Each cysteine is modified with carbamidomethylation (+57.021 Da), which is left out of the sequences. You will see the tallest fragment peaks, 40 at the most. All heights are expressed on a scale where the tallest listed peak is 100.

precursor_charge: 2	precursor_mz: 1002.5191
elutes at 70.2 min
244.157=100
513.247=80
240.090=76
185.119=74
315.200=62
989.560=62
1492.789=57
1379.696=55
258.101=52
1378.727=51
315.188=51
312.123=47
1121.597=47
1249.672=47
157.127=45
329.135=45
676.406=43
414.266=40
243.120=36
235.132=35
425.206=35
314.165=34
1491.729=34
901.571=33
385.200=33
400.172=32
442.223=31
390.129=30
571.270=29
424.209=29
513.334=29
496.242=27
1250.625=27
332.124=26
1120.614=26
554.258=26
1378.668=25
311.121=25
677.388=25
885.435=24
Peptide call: ALEQALEEMAEIYVVAPK, probability 99%
Modifications: none
Molecular formula: C90H146N20O29S
Theoretical neutral mass: 2003.0285 Da
Precursor error: -2.4 ppm
Intensity explained: 34%
Cleavages seen: 10 of 17
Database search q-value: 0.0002
From protein: 5'-nucleotidase SurE (surE, O25584)
Position in protein: 19-36
Order taken from the database: A1-E3, A5-L6, A10-I12, A16-K18
Peak annotations: y3 at 315.200; y9 at 989.560; y11 at 1249.672; y6 at 676.406; y4 at 414.266; b4-NH3 at 425.206; b3 at 314.165; b13 at 1491.729; b4 at 442.223; internal EEM at 390.129; b4-H2O at 424.209; y5 at 513.334; b5-NH3 at 496.242; internal EMA at 332.124; y10 at 1120.614; y12 at 1378.668

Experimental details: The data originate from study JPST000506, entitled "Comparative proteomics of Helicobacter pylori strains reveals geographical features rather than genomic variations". The sample: organism: Helicobacter pylori. Proteolytic enzyme: trypsin.